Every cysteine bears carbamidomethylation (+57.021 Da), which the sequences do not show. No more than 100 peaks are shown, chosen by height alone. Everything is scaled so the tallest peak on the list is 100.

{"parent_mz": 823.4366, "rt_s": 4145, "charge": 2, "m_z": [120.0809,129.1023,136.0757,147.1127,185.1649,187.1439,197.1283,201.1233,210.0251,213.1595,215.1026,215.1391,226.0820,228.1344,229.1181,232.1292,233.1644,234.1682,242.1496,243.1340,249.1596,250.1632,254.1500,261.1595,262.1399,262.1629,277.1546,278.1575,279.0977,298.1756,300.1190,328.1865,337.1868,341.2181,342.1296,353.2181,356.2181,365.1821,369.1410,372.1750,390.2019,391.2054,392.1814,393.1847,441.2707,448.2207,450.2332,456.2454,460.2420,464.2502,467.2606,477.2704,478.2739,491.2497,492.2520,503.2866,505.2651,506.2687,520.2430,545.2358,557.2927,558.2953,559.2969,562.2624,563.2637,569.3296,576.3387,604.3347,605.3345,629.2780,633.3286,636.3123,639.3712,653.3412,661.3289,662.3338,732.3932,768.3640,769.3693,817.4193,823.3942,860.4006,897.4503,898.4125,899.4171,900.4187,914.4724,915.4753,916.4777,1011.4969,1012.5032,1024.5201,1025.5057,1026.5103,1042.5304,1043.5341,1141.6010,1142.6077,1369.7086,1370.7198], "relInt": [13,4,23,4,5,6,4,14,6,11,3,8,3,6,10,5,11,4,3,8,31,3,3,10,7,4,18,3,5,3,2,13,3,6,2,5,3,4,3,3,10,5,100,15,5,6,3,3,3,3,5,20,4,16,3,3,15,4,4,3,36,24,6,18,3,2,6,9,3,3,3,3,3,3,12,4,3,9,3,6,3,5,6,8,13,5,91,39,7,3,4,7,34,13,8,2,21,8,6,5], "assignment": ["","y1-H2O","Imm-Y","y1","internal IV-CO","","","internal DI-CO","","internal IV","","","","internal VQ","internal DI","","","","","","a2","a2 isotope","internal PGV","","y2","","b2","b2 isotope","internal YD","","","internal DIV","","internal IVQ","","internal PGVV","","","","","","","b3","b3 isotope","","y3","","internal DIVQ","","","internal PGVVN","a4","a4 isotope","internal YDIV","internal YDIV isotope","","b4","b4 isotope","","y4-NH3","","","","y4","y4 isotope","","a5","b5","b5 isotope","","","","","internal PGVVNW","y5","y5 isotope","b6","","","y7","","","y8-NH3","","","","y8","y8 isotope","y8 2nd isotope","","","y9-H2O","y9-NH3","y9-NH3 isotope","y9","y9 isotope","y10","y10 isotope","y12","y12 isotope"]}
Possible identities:
1) LYDIVQPGVVNWDK (0.99)
Modified residues: none; Precursor error: +4.5 ppm; Bond coverage: 11 of 13; From protein: Plastin-3 (PLOB_00006418, A0ABN8N8U2); Taxon: Porites lobata; Neutral mass: 1644.859 Da; Termini: one end was not made by the enzyme; Stretches of unproven order: L1-Y2, G8-V9

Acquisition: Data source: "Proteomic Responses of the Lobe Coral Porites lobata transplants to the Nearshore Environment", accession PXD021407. The analysed material came from Porites lobata. Experimental condition: material: coral fragment; extract: host S9 post-mitochondrial protein fraction, tryptic digest. For digestion, trypsin was used. Mass spectrometer: Q Exactive. Fragmentation method: HCD.